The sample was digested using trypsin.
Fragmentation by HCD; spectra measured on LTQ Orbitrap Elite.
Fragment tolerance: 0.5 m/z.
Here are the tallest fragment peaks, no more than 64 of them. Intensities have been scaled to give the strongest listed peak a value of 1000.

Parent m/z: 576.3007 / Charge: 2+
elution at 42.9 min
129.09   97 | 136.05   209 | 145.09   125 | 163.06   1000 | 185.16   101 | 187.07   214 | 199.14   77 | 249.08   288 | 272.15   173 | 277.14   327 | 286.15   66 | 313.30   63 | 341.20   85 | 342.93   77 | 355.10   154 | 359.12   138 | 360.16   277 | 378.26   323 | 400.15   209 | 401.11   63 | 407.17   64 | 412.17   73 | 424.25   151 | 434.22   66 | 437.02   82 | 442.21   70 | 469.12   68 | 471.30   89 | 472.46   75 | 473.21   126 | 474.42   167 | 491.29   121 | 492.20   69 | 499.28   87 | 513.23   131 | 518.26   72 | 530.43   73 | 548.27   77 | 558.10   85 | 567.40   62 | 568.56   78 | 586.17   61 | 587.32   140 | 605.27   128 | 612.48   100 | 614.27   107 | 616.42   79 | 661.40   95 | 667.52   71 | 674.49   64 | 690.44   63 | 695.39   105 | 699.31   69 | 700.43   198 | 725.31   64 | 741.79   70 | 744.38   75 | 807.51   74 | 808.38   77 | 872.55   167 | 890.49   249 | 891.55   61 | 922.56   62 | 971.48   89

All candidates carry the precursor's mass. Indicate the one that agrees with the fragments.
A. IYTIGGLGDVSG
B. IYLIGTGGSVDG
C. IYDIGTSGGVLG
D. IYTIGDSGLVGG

Choice A, IYTIGGLGDVSG. The counts of b and y ions that match are 9 for A, 4 for B, 2 for C and 6 for D.

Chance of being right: 0.99
What each peak is: 136.05: immonium Y; 145.09: y2-H2O; 163.06: y2; 249.08: a2; 277.14: b2; 359.12: y4-H2O; 360.16: b3-H2O; 378.26: b3; 434.22: y5; 473.21: b4-H2O; 491.29: b4; 530.43: b5-H2O; 548.27: b5; 567.40: prec-H2O 2+; 587.32: b6-H2O; 605.27: b6; 661.40: y8; 690.44: a7; 700.43: b7-H2O; 890.49: b9; 891.55: b9 isotope; 971.48: b10-H2O